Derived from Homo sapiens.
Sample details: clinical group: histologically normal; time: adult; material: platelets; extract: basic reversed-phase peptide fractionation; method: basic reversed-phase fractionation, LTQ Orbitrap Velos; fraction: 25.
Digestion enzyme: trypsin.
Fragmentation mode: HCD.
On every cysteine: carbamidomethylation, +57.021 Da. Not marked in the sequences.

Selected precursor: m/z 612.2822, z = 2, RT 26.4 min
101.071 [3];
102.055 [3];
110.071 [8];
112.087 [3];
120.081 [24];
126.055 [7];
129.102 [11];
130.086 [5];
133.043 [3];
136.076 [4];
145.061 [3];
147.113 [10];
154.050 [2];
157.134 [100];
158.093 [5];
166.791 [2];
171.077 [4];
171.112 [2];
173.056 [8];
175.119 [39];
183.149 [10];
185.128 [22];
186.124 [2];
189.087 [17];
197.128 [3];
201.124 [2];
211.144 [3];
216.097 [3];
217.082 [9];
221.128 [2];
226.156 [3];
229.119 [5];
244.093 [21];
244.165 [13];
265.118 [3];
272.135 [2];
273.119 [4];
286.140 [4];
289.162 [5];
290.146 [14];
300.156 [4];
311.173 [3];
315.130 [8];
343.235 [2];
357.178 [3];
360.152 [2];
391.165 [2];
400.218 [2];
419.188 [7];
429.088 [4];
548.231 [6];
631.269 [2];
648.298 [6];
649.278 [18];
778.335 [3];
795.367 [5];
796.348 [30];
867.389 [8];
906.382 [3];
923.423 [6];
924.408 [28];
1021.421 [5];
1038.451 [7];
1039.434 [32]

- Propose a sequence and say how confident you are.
  ALDGAFTEEN[+0.9840]R [0.99]

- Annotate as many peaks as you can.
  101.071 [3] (?);
102.055 [3] (Imm-E);
110.071 [8] (?);
112.087 [3] (Imm-R-17);
120.081 [24] (Imm-F);
126.055 [7] (?);
129.102 [11] (?);
130.086 [5] (?);
133.043 [3] (?);
136.076 [4] (?);
145.061 [3] (int. DG-28);
147.113 [10] (?);
154.050 [2] (?);
157.134 [100] (a2);
158.093 [5] (y1-17);
166.791 [2] (?);
171.077 [4] (?);
171.112 [2] (?);
173.056 [8] (int. DG);
175.119 [39] (y1);
183.149 [10] (?);
185.128 [22] (b2);
186.124 [2] (?);
189.087 [17] (?);
197.128 [3] (?);
201.124 [2] (int. LD-28);
211.144 [3] (?);
216.097 [3] (?);
217.082 [9] (?);
221.128 [2] (?);
226.156 [3] (?);
229.119 [5] (int. LD);
244.093 [21] (int. DGA);
244.165 [13] (?);
265.118 [3] (?);
272.135 [2] (y2-18);
273.119 [4] (y2-17);
286.140 [4] (int. LDG);
289.162 [5] (?);
290.146 [14] (y2);
300.156 [4] (b3);
311.173 [3] (?);
315.130 [8] (?);
343.235 [2] (?);
357.178 [3] (b4);
360.152 [2] (?);
391.165 [2] (?);
400.218 [2] (?);
419.188 [7] (y3);
429.088 [4] (?);
548.231 [6] (y4);
631.269 [2] (y5-18);
648.298 [6] (?);
649.278 [18] (y5);
778.335 [3] (y6-18);
795.367 [5] (?);
796.348 [30] (y6);
867.389 [8] (y7);
906.382 [3] (?);
923.423 [6] (?);
924.408 [28] (y8);
1021.421 [5] (y9-18);
1038.451 [7] (?);
1039.434 [32] (y9)